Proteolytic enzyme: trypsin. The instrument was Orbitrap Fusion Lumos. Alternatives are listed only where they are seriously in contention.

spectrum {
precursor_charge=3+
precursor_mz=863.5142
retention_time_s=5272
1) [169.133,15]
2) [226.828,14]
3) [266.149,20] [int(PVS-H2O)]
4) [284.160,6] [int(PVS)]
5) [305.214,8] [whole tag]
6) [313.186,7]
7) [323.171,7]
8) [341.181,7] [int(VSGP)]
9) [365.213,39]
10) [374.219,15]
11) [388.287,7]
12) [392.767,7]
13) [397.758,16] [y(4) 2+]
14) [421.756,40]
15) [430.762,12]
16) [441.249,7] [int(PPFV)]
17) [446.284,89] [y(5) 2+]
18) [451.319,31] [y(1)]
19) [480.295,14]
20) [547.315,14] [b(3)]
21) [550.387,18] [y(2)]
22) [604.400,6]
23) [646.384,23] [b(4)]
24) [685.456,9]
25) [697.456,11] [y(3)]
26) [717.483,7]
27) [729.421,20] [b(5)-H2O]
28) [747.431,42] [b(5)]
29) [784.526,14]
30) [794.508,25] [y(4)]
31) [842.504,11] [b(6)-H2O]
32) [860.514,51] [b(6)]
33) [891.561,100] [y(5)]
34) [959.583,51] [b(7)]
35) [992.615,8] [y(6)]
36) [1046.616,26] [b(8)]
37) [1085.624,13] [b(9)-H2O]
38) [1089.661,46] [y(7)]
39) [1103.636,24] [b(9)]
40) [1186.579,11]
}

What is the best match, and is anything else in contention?
[TMTpro]-GANVTLVSGPVSLPTPPFVK[TMTpro], almost certain

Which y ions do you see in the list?
y1, y2, y3, y4, y5, y6 and y7.

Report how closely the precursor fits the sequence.
Theory gives m/z 863.5151; the error is then -1.0 ppm.